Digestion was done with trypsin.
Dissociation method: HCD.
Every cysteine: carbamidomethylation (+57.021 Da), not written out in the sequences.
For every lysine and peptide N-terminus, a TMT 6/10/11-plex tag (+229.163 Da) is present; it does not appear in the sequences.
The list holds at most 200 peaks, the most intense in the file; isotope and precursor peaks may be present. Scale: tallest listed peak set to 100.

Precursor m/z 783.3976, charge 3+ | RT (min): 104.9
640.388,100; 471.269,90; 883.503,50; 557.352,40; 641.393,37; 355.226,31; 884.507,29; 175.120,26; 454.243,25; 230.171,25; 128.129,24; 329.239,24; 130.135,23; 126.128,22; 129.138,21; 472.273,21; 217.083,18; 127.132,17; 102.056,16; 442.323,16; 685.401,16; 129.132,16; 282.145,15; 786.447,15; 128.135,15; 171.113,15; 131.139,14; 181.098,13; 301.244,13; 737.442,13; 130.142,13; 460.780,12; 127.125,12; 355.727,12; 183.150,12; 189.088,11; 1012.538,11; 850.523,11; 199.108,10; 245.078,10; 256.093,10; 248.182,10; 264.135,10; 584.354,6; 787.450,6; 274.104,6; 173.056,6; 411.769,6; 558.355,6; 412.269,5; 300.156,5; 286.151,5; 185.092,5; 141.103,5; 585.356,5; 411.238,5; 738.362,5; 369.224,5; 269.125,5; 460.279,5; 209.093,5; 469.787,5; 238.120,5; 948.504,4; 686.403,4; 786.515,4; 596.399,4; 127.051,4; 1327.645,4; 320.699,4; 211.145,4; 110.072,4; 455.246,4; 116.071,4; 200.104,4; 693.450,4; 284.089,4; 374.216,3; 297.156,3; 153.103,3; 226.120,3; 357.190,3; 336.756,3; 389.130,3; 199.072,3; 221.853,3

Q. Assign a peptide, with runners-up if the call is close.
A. VLDT(+79.97)PLSEGDEPTTLPAQR - 0.99

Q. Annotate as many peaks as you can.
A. 102.06 -> imm. E; 126.13 -> reporter ion; 127.13 -> reporter ion; 127.13 -> reporter ion; 128.13 -> reporter ion; 128.14 -> reporter ion; 129.13 -> reporter ion; 129.14 -> reporter ion; 130.14 -> reporter ion; 130.14 -> reporter ion; 131.14 -> reporter ion; 171.11 -> PT-28 internal; 173.06 -> GD internal; 175.12 -> y1; 181.10 -> PT-18 internal; 183.15 -> PL-28 internal; 189.09 -> SE-28 internal; 199.07 -> SE-18 internal; 199.11 -> PT internal; 200.10 -> AQ internal; 211.15 -> PL internal; 217.08 -> SE internal; 230.17 -> tag ion; 245.08 -> DE internal; 256.09 -> SEG-18 internal; 274.10 -> SEG internal; 282.15 -> PTT-18 internal; 286.15 -> y2-17; 297.16 -> PAQ internal; 300.16 -> PTT internal; 301.24 -> a1; 329.24 -> b1; 357.19 -> y3-17; 374.22 -> y3; 389.13 -> SEGD internal; 442.32 -> b2; 454.24 -> y4-17; 455.25 -> y4-17 M+1; 471.27 -> y4; 472.27 -> y4 M+1; 557.35 -> b3; 558.36 -> b3 M+1; 584.35 -> y5; 640.39 -> b4-98; 641.39 -> b4-98 M+1; 685.40 -> y6; 686.40 -> y6 M+1; 737.44 -> b5-98; 738.36 -> b4; 786.45 -> y7; 787.45 -> y7 M+1; 850.52 -> b6-98; 883.50 -> y8; 884.51 -> y8 M+1; 948.50 -> b6; 1012.54 -> y9

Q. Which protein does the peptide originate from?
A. Spectrin beta chain (Sptb, Q3UGX2), residues 2156 to 2174.

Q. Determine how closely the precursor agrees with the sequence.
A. A theoretical m/z of 783.3910 puts the error at +8.4 ppm.

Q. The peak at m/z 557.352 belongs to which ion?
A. For m/z 557.352, the assignment is b3: the first 3 residues (VLD), charge 1+.